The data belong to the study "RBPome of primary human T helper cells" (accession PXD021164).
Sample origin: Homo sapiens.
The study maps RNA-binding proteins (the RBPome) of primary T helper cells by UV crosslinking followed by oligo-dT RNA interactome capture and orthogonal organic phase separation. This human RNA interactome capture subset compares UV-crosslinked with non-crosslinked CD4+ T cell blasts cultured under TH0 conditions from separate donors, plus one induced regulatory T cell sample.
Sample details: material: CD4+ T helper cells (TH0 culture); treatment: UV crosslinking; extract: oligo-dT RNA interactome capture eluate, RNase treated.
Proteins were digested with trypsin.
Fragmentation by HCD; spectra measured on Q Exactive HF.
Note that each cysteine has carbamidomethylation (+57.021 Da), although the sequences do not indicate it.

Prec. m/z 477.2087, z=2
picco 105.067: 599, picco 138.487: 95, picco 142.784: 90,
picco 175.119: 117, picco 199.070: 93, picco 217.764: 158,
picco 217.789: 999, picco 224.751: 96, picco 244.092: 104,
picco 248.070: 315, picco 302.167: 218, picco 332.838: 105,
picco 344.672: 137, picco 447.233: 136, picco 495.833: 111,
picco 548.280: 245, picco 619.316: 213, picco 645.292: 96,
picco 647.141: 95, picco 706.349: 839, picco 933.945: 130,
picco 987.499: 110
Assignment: SCSATGTNR
Assignment confidence: very high
Other possibilities: n/a
Monoisotopic mass: 952.4032 Da | Matched intensity: 39% | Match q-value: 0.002 | Precursor neutral mass: 952.403 Da | Specificity: one end was not made by the enzyme
Peak labels: {"175.119": "y1", "248.070": "b2", "344.672": "y7-H2O 2+", "447.233": "y4", "548.280": "y5", "619.316": "y6", "706.349": "y7"}